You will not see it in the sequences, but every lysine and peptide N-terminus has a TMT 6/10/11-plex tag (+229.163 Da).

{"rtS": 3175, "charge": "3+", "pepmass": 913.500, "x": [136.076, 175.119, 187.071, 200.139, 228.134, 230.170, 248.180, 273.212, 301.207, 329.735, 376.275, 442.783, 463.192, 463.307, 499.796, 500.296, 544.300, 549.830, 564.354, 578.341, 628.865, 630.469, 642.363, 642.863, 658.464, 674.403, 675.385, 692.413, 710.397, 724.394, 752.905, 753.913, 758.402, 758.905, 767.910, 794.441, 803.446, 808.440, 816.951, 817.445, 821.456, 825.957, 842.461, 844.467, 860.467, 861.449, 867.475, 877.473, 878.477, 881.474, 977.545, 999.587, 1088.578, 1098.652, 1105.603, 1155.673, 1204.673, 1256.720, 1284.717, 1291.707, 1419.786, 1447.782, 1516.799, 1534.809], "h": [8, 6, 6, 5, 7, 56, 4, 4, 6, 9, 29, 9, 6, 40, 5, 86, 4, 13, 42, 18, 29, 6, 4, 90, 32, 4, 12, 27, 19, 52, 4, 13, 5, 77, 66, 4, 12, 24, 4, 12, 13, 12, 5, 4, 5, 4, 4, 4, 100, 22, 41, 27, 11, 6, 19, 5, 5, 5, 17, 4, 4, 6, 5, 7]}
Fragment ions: 136.076 -> immonium Y; 187.071 -> internal-GE; 200.139 -> internal-VQ-CO; 228.134 -> internal-VQ; 230.170 -> whole tag; 273.212 -> a1; 301.207 -> b1; 329.735 -> b2(2+); 376.275 -> y1; 442.783 -> b4(2+); 463.307 -> y2; 500.296 -> b5(2+); 544.300 -> y8-H2O(2+); 549.830 -> b6(2+); 564.354 -> y3; 578.341 -> b7(2+); 630.469 -> a2; 642.863 -> b8(2+); 658.464 -> b2; 674.403 -> y4-H2O; 675.385 -> y4-NH3; 692.413 -> y4; 724.394 -> b9(2+); 758.905 -> b10-H2O(2+); 767.910 -> b10(2+); 803.446 -> y5-H2O; 808.440 -> b11-H2O(2+); 817.445 -> b11(2+); 821.456 -> y5; 860.467 -> y6-H2O; 861.449 -> y6-NH3; 878.477 -> y6; 881.474 -> b12(2+); 977.545 -> y7; 999.587 -> b5; 1088.578 -> y8-NH3; 1098.652 -> b6; 1105.603 -> y8; 1155.673 -> b7; 1204.673 -> y9; 1256.720 -> a8; 1284.717 -> b8; 1291.707 -> y10; 1419.786 -> a9; 1447.782 -> b9; 1516.799 -> b10-H2O; 1534.809 -> b10
Best hit: AKPEDVGEYSVQVGEQTSK
Estimated confidence: confident, 99%
Other candidates: none
Modifications: only the fixed ones
Elemental formula: C111[13C]12H199N26[15N]3O40
Bond coverage: 17 of 18
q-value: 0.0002
From protein: Titin (sls, Q9I7U4)
Residues: 17158-17176
Stretches of unproven order: P3-E4

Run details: Origin (species): Drosophila melanogaster. Experimental condition: run type: fraction series; strain: w1118; material: thorax (skeletal muscle), male; mixed conditions: age 1 week and 8 weeks; fraction: 10. The protein sample was treated with trypsin for digestion. Instrument: Orbitrap Fusion; fragmentation: HCD.